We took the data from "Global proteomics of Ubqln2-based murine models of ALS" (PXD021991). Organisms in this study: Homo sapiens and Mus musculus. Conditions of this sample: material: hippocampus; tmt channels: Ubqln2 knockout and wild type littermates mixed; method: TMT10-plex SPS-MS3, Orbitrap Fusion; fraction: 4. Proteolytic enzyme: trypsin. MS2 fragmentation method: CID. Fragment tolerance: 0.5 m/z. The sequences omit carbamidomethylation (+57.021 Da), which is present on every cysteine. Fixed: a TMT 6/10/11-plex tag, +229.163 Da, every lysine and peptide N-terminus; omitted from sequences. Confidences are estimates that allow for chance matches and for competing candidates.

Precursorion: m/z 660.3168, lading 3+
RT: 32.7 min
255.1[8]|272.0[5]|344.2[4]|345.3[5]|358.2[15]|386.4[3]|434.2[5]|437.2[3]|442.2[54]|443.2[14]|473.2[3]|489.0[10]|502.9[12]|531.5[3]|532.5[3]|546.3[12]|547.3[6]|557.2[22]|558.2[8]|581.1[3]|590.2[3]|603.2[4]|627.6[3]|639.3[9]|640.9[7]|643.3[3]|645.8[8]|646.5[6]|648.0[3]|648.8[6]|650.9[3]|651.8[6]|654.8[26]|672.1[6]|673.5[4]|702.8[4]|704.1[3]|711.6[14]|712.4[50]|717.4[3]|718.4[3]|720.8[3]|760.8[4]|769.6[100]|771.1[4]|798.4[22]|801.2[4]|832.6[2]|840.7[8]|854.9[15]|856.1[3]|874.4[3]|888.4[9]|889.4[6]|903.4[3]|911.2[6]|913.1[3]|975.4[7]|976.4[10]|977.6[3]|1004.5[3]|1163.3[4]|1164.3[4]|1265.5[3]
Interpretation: RAEETGMSSEDDGLPR
Confidence in the match: confident, 99%
Not ruled out: none
Modifications: only the fixed ones
Formula: C76[13C]4H132N23[15N]O32S
Monoisotopic mass: 1977.9265 Da
Matched intensity: 52%
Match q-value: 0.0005
Protein: Capping protein inhibiting regulator of actin like (Cracdl, E9Q3M9)
Taxon: Mus musculus
Residues the ladder does not order: R1-G6, E10-D11, G13-L14, P15-R16
Peak annotations: [(255.1, "y2-NH3"), (272.0, "y2"), (358.2, "a1 or b4++"), (437.2, "b6++"), (442.2, "y4"), (443.2, "y4 iso1"), (502.9, "b7++"), (546.3, "b8++"), (557.2, "y5"), (558.2, "y5 iso1"), (645.8, "b10-NH3++ or b10-H2O++"), (711.6, "b11++"), (769.6, "b12++"), (801.2, "y7"), (888.4, "y8"), (889.4, "y8 iso1"), (975.4, "y9"), (976.4, "a7"), (1004.5, "b7")]